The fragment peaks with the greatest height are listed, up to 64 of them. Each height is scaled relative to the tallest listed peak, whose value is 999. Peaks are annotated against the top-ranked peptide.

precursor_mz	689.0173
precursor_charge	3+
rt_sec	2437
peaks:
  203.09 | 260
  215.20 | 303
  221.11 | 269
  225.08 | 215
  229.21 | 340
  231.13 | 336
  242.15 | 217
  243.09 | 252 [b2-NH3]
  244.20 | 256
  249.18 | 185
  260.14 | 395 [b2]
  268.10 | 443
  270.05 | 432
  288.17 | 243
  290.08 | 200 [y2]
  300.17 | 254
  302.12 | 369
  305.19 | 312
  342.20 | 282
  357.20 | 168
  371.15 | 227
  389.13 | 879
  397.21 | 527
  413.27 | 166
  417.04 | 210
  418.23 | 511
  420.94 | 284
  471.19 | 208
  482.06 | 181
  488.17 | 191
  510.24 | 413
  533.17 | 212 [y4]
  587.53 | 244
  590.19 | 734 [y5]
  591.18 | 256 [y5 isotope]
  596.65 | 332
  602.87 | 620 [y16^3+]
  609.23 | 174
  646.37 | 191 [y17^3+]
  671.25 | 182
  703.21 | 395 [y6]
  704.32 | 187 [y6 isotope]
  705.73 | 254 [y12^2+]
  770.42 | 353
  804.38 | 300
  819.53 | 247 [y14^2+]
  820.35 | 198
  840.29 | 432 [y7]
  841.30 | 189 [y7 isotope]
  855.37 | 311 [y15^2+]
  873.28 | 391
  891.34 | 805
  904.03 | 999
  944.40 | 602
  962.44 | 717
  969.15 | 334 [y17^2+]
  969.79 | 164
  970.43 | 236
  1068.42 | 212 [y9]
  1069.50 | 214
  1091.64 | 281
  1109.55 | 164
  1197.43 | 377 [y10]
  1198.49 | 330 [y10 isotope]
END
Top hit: KMPAVELVEVEHLGNEDR (prob. 99%)
Molecular formula: C88H145N25O30S | Bonds covered: 12 of 17 | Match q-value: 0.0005 | Source protein: Deoxyuridine 5'-triphosphate nucleotidohydrolase YncF (yncF, O31801) | Residues: 118-135 | Organism: Bacillus subtilis | Precursor neutral mass: 2064.030 Da | Order not shown by the fragments: V5-E6, L7-V8, V10-E11, N15-E16, D17-R18

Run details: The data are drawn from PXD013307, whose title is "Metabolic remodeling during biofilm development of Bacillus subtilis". The sample under study is from Bacillus subtilis subsp. subtilis NCIB 3610 = ATCC 6051 = DSM 10. Conditions of this sample: strain: NCIB 3610; material: pellicle biofilm cells; time: 32 h. The digesting enzyme was trypsin. Fragmentation method: HCD. Fragments were measured at unit resolution, so match them within 0.5 m/z.